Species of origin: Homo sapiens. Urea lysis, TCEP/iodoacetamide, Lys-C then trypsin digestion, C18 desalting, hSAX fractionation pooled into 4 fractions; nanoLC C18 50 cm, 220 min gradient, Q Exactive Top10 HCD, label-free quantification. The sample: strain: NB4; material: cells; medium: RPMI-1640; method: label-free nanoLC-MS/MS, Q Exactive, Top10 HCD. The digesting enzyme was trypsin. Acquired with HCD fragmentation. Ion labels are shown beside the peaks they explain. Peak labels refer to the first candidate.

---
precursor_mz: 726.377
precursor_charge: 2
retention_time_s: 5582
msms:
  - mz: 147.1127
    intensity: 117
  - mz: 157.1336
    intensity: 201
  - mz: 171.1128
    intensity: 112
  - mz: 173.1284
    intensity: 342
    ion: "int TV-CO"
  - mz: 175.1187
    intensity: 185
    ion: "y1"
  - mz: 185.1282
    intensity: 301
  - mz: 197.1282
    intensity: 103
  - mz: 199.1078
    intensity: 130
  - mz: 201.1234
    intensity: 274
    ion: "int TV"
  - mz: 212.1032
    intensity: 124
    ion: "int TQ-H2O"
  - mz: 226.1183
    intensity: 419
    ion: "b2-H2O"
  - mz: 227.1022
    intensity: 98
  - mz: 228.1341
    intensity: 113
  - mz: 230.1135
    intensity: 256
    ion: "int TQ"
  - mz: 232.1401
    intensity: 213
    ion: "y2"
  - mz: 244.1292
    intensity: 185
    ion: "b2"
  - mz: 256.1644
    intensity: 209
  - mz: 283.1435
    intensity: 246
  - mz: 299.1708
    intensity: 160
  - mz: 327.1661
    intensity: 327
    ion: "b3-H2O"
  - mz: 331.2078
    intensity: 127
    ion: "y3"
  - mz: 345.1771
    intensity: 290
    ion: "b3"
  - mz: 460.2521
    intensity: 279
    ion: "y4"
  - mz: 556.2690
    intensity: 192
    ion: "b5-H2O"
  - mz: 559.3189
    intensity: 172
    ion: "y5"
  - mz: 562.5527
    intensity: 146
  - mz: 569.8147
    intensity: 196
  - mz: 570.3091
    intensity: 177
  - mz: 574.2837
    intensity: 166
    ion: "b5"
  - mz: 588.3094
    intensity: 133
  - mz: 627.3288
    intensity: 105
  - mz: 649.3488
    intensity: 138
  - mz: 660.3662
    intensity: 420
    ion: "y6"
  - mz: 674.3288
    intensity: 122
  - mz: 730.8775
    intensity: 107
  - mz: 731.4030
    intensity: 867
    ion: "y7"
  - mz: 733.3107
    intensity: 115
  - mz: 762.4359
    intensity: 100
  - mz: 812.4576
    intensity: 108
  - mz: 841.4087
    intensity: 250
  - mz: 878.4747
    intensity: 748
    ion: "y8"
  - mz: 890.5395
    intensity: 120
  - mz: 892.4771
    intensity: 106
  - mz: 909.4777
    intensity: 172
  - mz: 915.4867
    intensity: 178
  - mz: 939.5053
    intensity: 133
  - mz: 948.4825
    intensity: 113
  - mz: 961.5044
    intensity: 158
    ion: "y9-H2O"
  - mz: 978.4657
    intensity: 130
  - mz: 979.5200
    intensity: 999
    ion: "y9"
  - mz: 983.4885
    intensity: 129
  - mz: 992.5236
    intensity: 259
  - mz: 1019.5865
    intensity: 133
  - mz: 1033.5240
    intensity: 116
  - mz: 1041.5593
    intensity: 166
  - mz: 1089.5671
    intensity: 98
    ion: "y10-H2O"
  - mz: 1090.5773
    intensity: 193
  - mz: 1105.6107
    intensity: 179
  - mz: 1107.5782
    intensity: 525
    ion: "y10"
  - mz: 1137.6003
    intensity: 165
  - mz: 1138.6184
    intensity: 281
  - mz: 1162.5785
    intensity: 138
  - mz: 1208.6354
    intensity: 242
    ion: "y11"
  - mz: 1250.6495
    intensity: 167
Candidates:
#1 (+43.01)-SLTQTFATVEVGR: 99%
Modifications: carbamylation on the N-terminus; Chemical formula: C62H102N18O22; Source protein: Deoxynucleotidyltransferase terminal-interacting protein 2 (DNTTIP2, Q5QJE6); Neutral mass: 1450.739 Da